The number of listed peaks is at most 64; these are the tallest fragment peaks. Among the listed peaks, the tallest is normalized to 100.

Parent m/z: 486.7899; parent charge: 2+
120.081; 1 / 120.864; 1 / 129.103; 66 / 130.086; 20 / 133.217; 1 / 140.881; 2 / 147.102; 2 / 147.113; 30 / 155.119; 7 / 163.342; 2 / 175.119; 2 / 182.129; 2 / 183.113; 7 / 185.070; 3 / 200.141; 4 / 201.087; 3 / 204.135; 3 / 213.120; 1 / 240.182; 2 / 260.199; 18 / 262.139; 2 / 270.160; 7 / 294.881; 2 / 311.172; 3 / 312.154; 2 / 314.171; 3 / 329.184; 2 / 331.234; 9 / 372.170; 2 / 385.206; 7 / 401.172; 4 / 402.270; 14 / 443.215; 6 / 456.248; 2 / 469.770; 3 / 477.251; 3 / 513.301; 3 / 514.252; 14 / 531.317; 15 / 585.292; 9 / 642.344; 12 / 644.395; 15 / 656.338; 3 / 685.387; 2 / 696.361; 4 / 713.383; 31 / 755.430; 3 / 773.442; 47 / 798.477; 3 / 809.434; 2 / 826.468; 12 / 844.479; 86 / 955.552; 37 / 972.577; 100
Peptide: KAEIEAALK - confident
Chemical formula: C43H77N11O14 | Theoretical neutral mass: 971.5651 Da | Precursor error: +0.1 ppm | Backbone bonds with an ion: 8 of 8 | Measured neutral mass: 971.565 Da | Order not fixed by the main ion series: none
Peak labels: 147.11: y1 | 260.20: y2 | 331.23: y3 | 402.27: y4 | 531.32: y5 | 644.40: y6 | 773.44: y7 | 844.48: y8 | 200.14: b2 | 329.18: b3 | 642.34: b6 | 713.38: b7 | 826.47: b8 | 129.10: y1-H2O | 130.09: y1-NH3 | 513.30: y5-H2O | 755.43: y7-H2O | 182.13: b2-H2O | 183.11: b2-NH3 | 311.17: b3-H2O | 312.15: b3-NH3 | 213.12: b4-NH3²⁺ | 696.36: b7-NH3 | 809.43: b8-NH3 | 685.39: a7 | 798.48: a8 | 972.58: prec | 201.09: internal-AE | 314.17: internal-AEI | 385.21: internal-IEAA | 443.22: internal-AEIE

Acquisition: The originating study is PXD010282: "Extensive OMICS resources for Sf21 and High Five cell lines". The study covers Spodoptera frugiperda and Trichoplusia ni. Sample details: strain: High Five; material: cells; extract: tryptic peptides, high pH reversed-phase prefractionated; method: MaxQuant Andromeda peak list, HCD FTMS. Digested with trypsin. Fragment peaks have been charge-reduced to 1+ wherever their charge could be determined.